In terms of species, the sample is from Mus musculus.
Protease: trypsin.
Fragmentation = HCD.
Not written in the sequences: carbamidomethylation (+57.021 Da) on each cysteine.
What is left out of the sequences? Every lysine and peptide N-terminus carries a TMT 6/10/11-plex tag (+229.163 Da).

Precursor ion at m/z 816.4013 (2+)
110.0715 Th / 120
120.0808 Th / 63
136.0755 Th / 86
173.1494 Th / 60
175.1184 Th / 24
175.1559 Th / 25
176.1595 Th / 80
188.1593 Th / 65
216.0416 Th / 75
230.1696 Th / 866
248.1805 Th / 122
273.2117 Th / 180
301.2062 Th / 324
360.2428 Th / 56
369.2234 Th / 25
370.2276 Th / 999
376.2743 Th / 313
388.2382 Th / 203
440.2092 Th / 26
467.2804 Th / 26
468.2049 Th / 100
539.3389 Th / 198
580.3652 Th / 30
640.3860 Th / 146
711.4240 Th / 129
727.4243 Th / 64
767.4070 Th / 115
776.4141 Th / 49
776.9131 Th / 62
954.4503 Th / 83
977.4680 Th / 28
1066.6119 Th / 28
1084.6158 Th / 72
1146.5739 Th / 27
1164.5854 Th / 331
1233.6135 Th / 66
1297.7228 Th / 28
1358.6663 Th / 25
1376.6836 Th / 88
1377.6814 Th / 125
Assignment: AS(+79.97)PLY(+79.97)ATYK
How sure: confident
Mass error: +4.0 ppm
Intensity explained: 74%
Backbone bonds with an ion: 7 of 8
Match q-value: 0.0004
Protein match: Brain-enriched guanylate kinase-associated protein (Begain, Q68EF6)
Position in protein: 472-480
Taxon: Mus musculus
Precursor neutral mass: 1630.788 Da
Marked peaks: 376.2743 is y1; 539.3389 is y2; 640.3860 is y3; 711.4240 is y4; 954.4503 is y5; 1164.5854 is y7; 301.2062 is b1; 468.2049 is b2; 1146.5739 is y7-H2O; 1233.6135 is y8-H3PO4; 370.2276 is b2-H3PO4; 467.2804 is b3-H3PO4; 580.3652 is b4-H3PO4; 273.2117 is a1; 440.2092 is a2; 767.4070 is precursor-H3PO4^2; 136.0755 is Imm-Y; 216.0416 is Imm-Y(ph); 230.1696 is intact tag